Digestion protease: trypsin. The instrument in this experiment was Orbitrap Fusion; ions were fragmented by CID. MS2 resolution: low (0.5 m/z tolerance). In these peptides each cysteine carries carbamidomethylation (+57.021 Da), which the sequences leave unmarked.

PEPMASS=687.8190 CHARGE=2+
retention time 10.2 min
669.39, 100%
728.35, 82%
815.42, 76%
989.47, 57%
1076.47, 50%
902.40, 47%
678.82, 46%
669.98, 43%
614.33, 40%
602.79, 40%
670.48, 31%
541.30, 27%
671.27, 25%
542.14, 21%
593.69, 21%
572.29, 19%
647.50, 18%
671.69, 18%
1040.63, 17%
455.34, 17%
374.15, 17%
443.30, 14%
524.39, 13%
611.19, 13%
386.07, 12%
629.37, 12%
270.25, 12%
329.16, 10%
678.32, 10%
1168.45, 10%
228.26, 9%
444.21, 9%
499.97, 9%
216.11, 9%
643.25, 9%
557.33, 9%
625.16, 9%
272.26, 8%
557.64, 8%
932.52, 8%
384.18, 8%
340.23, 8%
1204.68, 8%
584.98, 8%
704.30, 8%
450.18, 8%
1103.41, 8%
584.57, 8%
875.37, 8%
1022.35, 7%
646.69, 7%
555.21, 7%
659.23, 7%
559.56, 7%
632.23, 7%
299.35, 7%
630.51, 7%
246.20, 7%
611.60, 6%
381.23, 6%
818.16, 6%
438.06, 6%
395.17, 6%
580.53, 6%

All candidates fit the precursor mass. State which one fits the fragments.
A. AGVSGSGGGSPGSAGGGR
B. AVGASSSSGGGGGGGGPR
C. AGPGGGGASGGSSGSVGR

The answer is B.

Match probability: 0.99
Fragment ions: 272.26 y2 | 329.16 y3 | 443.30 y5 | 557.33 y7 | 614.33 y8 | 728.35 y10 | 815.42 y11 | 902.40 y12 | 989.47 y13 | 1076.47 y14 | 1204.68 y16 | 602.79 y16 2+ | 228.26 b3 | 704.30 b9 | 875.37 b12 | 932.52 b13 | 1103.41 b16 | 455.34 b6-H2O | 629.37 b8-H2O | 678.82 prec-H2O 2+